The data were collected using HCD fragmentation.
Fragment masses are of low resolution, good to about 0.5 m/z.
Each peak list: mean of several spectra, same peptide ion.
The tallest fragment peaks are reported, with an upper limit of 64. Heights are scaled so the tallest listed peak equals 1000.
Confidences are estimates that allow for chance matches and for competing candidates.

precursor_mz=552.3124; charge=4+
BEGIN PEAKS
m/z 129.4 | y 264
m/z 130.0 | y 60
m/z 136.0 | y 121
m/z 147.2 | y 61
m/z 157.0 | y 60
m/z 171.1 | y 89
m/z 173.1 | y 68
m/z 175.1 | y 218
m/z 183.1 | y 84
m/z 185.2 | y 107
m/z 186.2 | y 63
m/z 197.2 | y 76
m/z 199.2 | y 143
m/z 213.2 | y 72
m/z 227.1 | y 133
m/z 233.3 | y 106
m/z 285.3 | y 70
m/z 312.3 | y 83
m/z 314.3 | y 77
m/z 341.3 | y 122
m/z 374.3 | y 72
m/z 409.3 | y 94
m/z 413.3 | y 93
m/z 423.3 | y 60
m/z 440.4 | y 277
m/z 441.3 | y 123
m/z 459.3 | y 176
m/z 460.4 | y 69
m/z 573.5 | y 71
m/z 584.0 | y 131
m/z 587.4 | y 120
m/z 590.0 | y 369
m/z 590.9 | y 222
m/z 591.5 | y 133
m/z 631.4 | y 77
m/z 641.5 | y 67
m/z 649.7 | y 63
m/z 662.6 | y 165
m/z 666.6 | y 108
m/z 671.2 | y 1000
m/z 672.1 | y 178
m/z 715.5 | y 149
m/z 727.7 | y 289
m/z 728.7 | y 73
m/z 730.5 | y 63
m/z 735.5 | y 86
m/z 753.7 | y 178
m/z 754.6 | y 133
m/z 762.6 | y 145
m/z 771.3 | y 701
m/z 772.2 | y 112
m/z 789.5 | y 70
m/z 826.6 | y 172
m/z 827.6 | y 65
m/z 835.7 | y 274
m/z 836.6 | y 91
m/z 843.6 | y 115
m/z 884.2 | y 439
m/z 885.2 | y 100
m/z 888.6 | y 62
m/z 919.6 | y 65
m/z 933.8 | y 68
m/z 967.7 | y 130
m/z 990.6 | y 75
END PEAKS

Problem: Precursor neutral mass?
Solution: Multiplying (m/z − 1.00728) by 4 gives a neutral mass of 2205.220 Da.

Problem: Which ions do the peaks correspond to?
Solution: [(175.1, "y1 +R"), (312.3, "y2 +H"), (459.3, "y3 +F"), (587.4, "y4 +Q"), (967.7, "y8"), (671.2, "y11++ +C[Carbamidomethyl]GR"), (727.7, "y12++ +L"), (771.3, "y13++ +S"), (835.7, "y14++ +E"), (884.2, "y15++ +P"), (590.0, "y15+++"), (933.8, "y16++ +V"), (341.3, "b3 +KLV"), (171.1, "b3++"), (440.4, "b4 +V"), (666.6, "b6 +PE"), (826.6, "y14-H2O++"), (423.3, "b4-NH3"), (735.5, "b7-H2O"), (460.4, "y3 M+1")]

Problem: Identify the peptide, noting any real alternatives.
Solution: KLVVPESLC[Carbamidomethyl]GRPLGLQFHR - 0.99

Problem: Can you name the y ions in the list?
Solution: y1, y2, y3, y4, y8, y11, y12, y13, y14, y15 and y16.

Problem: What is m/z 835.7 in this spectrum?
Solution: The peak at m/z 835.7 is the ion y14++, which here means the last 14 residues (ESLCGRPLGLQFHR), charge 2+.

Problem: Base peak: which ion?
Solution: m/z 671.2 corresponds to y11++, i.e. the last 11 residues (CGRPLGLQFHR), charge 2+.

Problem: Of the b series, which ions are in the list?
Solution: b3, b4 and b6.